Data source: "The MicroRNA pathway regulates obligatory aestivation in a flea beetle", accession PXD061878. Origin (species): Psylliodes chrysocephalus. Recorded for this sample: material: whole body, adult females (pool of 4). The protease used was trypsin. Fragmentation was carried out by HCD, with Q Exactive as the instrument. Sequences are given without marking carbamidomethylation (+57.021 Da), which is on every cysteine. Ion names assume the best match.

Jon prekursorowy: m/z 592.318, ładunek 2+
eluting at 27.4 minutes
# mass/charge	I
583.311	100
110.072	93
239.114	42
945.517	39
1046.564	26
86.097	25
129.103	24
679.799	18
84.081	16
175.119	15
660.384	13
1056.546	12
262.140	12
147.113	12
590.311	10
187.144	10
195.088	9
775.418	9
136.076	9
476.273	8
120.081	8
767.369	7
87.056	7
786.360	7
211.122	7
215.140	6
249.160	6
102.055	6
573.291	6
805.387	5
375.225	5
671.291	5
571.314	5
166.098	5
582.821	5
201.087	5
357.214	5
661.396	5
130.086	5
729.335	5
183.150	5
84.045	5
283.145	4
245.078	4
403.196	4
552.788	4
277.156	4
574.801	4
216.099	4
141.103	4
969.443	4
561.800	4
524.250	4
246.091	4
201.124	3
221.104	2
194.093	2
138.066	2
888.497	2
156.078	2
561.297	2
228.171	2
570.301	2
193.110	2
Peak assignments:
  86.097 Imm-L/I
  110.072 Imm-H
  175.119 y1
  211.122 a2
  221.104 b2-H2O
  239.114 b2
  524.250 b5
  583.311 precursor-H2O++
  660.384 y5
  775.418 y6
  888.497 y7
  945.517 y8
  1046.564 y9
Peptide candidates: {"HTGIDCVIIR": "almost certain"}
Modified residues: only the fixed ones
Bond coverage: 6 of 9
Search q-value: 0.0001
Protein match: Isopropylmalate dehydrogenase-like domain-containing protein (PSYICH_LOCUS6603, A0A9P0CSI2)
Location: 402-411
Observed mass: 1182.621 Da
Residues whose order the peaks leave open: C6-I9